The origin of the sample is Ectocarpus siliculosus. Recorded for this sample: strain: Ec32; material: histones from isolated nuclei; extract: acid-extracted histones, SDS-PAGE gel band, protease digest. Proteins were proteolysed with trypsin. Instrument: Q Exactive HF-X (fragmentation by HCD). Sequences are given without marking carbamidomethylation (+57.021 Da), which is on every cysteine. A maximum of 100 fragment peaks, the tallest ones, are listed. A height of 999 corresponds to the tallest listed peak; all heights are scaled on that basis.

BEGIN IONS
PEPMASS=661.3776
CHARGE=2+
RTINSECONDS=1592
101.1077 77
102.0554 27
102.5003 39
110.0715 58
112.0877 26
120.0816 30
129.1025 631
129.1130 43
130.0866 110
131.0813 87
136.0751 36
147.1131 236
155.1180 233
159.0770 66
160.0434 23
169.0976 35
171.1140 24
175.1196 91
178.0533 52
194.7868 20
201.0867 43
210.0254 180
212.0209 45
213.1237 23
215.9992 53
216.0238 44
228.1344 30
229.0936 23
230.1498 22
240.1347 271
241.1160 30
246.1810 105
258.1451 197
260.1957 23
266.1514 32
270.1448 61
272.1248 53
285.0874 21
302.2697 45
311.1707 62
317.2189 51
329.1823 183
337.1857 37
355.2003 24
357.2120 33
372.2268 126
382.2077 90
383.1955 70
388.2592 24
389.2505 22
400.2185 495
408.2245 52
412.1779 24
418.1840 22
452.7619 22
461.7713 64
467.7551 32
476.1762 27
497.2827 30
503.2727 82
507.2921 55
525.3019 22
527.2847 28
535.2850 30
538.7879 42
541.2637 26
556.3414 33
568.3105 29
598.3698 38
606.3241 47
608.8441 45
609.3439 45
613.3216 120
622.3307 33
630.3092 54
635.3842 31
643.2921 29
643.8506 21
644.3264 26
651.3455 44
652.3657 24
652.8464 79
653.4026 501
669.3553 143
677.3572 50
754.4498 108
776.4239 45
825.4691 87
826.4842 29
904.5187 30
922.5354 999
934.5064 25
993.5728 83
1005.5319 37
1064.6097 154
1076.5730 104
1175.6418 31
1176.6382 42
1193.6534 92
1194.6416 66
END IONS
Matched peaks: y1 147.1131, y2 246.1810, y3 317.2189, y4 388.2592, y6 556.3414, y7 653.4026, y8 754.4498, y10 922.5354, y10^2 461.7713, y11 993.5728, y12 1064.6097, y13 1193.6534, b2 258.1451, b3 329.1823, b4 400.2185, b6 568.3105, b7 669.3553, b10 934.5064, b10^2 467.7551, b11 1005.5319, b11^2 503.2727, b12 1076.5730, b12^2 538.7879, b13 1175.6418, y1-H2O 129.1025, y1-NH3 130.0866, y10-H2O 904.5187, y10-H2O^2 452.7619, y13-NH3 1176.6382, b2-H2O 240.1347, b2-NH3 241.1160, b3-H2O 311.1707, b4-H2O 382.2077, b4-NH3 383.1955, b7-H2O 651.3455, a1 101.1077, a2 230.1498, a4 372.2268, precursor-H2O^2 652.3657, int(AP) 169.0976, int(AV) 171.1140, int(EA) 201.0867, int(PPA) 266.1514, int(PAT) 270.1448, int(EAA) 272.1248, int(PPAA) 337.1857, int(PPAAA) 408.2245, int(PPAAAV) 507.2921, int(PATPPA) 535.2850, imm(E) 102.0554
Call: KEAAPATPPAAAVK
Assignment confidence: confident, 99%
Alternatives: n/a
Molecular formula: C59H100N16O18 | Calculated mass: 1320.7402 Da | Precursor error: +0.4 ppm | Matched intensity: 71% | Bond coverage: 11 of 13 | Protein: Uncharacterized protein (Esi_0283_0013, D8LK88) | Protein positions: 715-728